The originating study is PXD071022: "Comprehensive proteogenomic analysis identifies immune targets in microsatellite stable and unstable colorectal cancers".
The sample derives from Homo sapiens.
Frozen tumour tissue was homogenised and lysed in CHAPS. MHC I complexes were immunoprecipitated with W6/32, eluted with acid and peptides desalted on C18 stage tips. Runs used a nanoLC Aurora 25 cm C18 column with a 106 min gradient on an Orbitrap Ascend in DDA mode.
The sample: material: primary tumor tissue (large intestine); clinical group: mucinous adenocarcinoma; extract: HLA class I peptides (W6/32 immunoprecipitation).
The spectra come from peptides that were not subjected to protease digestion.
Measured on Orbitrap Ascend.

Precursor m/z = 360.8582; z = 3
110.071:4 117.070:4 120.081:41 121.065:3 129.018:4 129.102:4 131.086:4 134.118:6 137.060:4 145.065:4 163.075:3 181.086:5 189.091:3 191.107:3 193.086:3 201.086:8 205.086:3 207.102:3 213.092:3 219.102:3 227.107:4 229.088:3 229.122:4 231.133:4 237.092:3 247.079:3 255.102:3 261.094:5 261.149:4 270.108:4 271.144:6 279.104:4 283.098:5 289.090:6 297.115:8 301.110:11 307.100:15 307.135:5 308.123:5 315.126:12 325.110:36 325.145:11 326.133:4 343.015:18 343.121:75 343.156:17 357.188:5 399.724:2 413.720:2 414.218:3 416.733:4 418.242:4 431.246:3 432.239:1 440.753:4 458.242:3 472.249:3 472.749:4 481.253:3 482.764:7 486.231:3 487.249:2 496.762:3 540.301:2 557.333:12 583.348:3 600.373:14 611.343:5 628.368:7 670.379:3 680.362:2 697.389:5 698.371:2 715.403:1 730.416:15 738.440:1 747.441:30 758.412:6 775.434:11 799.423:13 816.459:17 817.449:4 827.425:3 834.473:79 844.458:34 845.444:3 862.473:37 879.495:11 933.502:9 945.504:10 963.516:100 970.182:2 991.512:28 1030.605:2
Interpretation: FPRRAFSEA - near certain
PTMs: none
Calculated mass: 1079.5512 Da
Intensity explained: 47%
Bond coverage: 6 of 8
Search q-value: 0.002
From protein: UBX domain-containing protein 1 (UBXN1, Q04323)
Residues: 264-272
Protein's organism: Homo sapiens
Precursor neutral mass: 1079.553 Da
Fragment annotation: {"imm F": 120.08, "y2-H2O": 201.09, "y2": 219.10, "y8-H2O(2+)": 458.24, "b8-H2O(2+)": 487.25, "b4-NH3": 540.30, "b4": 557.33, "a5": 600.37, "b5-NH3": 611.34, "b5": 628.37, "internal-PRRAFS": 715.40, "a6": 747.44, "b6-NH3": 758.41, "b6": 775.43, "a7": 834.47, "b7-H2O": 844.46, "b7-NH3": 845.44, "b7": 862.47, "y8": 933.50, "a8": 963.52, "b8": 991.51}